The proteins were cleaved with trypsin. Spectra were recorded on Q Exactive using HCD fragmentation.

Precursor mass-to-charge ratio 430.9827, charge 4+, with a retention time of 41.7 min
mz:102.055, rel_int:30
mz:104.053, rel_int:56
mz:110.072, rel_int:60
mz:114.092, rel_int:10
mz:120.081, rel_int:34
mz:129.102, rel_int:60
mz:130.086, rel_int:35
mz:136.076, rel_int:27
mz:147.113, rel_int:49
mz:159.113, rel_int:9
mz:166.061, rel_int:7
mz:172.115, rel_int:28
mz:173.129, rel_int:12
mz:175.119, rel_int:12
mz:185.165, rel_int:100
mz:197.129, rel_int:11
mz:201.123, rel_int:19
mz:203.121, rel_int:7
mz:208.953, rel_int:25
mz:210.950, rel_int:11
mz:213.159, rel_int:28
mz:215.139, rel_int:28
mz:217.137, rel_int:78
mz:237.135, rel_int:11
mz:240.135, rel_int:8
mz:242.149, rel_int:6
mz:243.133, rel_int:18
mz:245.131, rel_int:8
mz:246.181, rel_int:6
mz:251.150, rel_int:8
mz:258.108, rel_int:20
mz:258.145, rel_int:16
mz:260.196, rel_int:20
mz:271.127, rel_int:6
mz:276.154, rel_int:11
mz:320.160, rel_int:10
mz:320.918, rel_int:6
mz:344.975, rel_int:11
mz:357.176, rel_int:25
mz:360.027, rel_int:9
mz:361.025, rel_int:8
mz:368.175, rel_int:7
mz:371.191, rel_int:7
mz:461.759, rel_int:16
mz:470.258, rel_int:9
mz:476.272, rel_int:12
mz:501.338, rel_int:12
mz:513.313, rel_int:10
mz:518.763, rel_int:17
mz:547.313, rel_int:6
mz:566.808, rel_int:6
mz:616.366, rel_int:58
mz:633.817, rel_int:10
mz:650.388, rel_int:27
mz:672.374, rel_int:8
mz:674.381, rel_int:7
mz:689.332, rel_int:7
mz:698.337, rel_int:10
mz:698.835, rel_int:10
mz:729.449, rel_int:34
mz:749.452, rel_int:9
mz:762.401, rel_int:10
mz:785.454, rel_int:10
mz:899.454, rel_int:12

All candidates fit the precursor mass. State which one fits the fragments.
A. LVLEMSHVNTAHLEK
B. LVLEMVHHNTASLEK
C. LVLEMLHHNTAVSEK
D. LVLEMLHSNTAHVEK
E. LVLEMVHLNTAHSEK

Candidate B, LVLEMVHHNTASLEK. Matches (b and y ions) = 5 for A, 10 for B, 5 for C, 5 for D and 7 for E.

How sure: high
Interpreted peaks:
102.055 → E immonium
104.053 → M immonium
110.072 → H immonium
129.102 → y_1-H2O
130.086 → y_1-NH3
147.113 → y_1
185.165 → a_2
213.159 → b_2
258.145 → y_2-H2O
276.154 → y_2
368.175 → int MVH
476.272 → y_4
518.763 → y_9²⁺
547.313 → y_5
633.817 → y_11²⁺
689.332 → y_12-H2O²⁺
698.337 → y_12²⁺
698.835 → y_12²⁺+i
762.401 → y_7
899.454 → y_8